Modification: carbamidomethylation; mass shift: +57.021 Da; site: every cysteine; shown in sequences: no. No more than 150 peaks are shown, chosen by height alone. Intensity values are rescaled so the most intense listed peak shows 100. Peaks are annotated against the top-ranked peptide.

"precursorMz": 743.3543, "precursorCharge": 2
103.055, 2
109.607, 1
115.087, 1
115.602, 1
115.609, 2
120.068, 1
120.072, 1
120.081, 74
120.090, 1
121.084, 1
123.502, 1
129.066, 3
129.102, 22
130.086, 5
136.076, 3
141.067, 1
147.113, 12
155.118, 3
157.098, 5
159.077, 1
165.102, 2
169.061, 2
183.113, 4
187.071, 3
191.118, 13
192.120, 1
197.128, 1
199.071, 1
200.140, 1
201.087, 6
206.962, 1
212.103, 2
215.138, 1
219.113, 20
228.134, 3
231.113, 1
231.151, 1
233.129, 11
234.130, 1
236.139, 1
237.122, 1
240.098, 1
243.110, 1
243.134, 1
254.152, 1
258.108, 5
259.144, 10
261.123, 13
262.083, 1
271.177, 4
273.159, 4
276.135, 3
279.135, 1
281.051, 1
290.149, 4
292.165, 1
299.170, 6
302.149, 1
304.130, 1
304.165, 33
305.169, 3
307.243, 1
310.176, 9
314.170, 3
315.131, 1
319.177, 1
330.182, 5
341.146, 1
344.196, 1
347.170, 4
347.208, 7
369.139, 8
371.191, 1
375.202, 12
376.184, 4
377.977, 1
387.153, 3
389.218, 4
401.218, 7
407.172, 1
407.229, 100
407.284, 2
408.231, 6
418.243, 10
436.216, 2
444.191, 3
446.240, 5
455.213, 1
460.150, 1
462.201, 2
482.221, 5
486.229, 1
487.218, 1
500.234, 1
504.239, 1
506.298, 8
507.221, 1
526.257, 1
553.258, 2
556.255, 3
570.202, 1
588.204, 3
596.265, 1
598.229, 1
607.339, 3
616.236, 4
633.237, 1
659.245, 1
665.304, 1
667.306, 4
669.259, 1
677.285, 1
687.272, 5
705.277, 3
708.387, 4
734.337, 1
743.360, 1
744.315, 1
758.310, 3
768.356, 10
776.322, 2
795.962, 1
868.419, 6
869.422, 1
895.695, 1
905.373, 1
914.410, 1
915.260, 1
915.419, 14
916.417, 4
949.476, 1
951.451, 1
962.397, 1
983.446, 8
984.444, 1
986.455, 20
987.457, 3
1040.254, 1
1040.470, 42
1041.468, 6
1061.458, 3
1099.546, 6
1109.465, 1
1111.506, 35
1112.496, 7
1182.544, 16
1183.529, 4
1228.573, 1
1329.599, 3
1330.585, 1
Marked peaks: {"147.11": "y1", "310.18": "y2", "407.23": "y3", "506.30": "y4", "607.34": "y5", "708.39": "y6", "868.42": "y7", "983.45": "y8", "1040.47": "y9", "1111.51": "y10", "556.26": "y10²⁺", "1182.54": "y11", "1329.60": "y12", "665.30": "y12²⁺", "157.10": "b2", "304.17": "b3", "375.20": "b4", "446.24": "b5", "130.09": "y1-NH3", "292.17": "y2-H2O", "389.22": "y3-H2O", "962.40": "b10-H2O", "1061.46": "b11-H2O", "129.10": "a2", "347.21": "a4", "418.24": "a5", "743.36": "prec²⁺", "129.07": "int AG", "191.12": "int FA-CO", "197.13": "int VP", "219.11": "int FA", "233.13": "int PY-CO", "261.12": "int PY", "262.08": "int CT", "290.15": "int FAA", "315.13": "int AAGD", "347.17": "int FAAG", "462.20": "int CTTV", "120.08": "Imm-F", "136.08": "Imm-Y", "121.08": "Imm-F M+1", "192.12": "int FA-CO M+1", "234.13": "int PY-CO M+1", "305.17": "b3 M+1", "408.23": "y3 M+1", "869.42": "y7 M+1", "984.44": "y8 M+1", "1041.47": "y9 M+1"}
Candidates, best first:
#1 GVFAAGDCTTVPYK: 99%
Modifications: only the fixed ones | Chemical formula: C66H100N16O21S | Calculated mass: 1484.6970 Da | Matched intensity: 67% | Backbone bonds with an ion: 12 of 13 | From protein: Alkyl hydroperoxide reductase subunit F (ahpF, P35340) | Position in protein: 482-495 | Organism: Escherichia coli | Precursor neutral mass: 1484.694 Da | Order not fixed by the main ion series: G1-V2

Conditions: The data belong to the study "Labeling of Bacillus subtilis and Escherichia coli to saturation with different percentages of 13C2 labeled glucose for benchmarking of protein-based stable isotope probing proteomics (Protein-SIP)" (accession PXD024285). Species listed for the study: Escherichia coli and Bacillus subtilis subsp. subtilis 6051-HGW. Sample conditions: strain: K12; material: cells; medium: M9 minimal medium with glucose; treatment: glucose-2-13C labeling; dose: 0% 13C2 glucose (natural abundance). Peptides were produced with trypsin as the protease. Acquired on Q Exactive Plus with HCD.